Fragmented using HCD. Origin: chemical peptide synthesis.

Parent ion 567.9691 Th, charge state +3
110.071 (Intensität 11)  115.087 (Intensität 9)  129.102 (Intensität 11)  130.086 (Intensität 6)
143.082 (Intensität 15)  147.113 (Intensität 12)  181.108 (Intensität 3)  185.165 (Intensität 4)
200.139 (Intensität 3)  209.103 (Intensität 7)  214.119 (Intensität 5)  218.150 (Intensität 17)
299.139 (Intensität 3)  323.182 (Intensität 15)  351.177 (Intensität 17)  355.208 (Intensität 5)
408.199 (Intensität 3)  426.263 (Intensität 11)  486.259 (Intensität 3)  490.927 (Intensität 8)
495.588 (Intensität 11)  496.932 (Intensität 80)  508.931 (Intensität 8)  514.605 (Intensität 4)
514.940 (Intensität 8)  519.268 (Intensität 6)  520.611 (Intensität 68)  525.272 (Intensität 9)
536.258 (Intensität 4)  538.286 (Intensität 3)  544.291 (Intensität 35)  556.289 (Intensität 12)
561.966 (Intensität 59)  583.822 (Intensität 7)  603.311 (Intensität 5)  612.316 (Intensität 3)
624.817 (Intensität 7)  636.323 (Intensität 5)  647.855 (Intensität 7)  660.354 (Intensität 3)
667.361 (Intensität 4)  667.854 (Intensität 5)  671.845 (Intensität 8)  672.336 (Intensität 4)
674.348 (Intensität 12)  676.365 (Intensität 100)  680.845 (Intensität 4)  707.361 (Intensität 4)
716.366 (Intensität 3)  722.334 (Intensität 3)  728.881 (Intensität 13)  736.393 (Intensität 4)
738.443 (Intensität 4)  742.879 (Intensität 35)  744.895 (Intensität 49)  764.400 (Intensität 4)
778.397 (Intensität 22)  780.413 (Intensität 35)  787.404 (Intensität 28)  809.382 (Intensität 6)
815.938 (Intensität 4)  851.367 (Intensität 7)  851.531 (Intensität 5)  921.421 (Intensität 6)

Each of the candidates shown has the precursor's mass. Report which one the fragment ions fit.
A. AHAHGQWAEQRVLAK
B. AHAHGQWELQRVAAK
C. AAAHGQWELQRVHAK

Answer: C

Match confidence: 0.99
Fragment assignments:
110.071 imm(H)
115.087 a2
129.102 y1-H2O
130.086 y1-NH3
143.082 b2
147.113 y1
181.108 int AH-CO
200.139 y2-H2O
209.103 int AH
214.119 b3
218.150 y2
323.182 a4
351.177 b4
355.208 y3
408.199 b5
426.263 y7++
496.932 y12+++
520.611 y13+++
536.258 b6
544.291 y14+++
561.966 prec-H2O+++
583.822 y9++
624.817 b11++
647.855 y10++
667.361 y11-H2O++
667.854 y11-NH3++
674.348 b12++
676.365 y11++
722.334 b7
738.443 y6
742.879 b13++
744.895 y12++
778.397 b14++
780.413 y13++
815.938 y14++
851.531 y7